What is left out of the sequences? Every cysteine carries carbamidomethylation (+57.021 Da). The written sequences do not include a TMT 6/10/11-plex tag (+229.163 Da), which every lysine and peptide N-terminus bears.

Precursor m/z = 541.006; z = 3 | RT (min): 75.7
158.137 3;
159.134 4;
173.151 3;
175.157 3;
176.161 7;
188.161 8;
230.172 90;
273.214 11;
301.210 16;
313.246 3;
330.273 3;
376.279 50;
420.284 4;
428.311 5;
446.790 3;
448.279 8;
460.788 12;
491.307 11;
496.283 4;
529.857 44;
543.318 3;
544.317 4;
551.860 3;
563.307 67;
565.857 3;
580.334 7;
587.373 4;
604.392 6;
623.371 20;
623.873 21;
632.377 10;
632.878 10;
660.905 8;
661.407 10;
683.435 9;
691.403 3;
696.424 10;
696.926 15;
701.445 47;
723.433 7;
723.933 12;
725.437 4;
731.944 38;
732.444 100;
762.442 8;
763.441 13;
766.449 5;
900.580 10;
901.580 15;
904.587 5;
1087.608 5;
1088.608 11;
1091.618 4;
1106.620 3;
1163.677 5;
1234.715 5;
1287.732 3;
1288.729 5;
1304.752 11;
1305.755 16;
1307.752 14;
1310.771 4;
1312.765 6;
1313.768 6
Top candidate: AFDKPLDK
Probability correct: 99%
Elemental formula: C67[13C]12H128N13[15N]3O19
Calculated monoisotopic mass: 1619.9855 Da
Bond coverage: 7 of 7
From protein: inorganic diphosphatase (Dhaf_1515, B8FP42)
Organism: Desulfitobacterium hafniense
Precursor neutral mass: 1619.996 Da
Stretches of unproven order: none
What each peak is:
230.172	cleaved tag
563.307	b(3)
376.279	y(1)
701.445	y(4)
529.857	y(5)++
623.873	b(7)++ isotope
623.371	b(7)++
301.210	b(1)
460.788	b(4)++
491.307	y(2)
273.214	a(1)
661.407	y(7)++ isotope
683.435	y(4)-H2O
448.279	b(2)
660.905	y(7)++
604.392	y(3)
587.373	y(6)++
420.284	a(2)
565.857	b(6)++

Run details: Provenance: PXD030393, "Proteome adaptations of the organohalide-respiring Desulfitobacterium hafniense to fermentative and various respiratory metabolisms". The material is from Desulfitobacterium hafniense DCB-2. Experimental condition: strain: DCB-2; material: cells; extract: OFF-Gel peptide fraction; fraction: 07. enzyme=trypsin. Instrument: Orbitrap Fusion Lumos; fragmentation: HCD.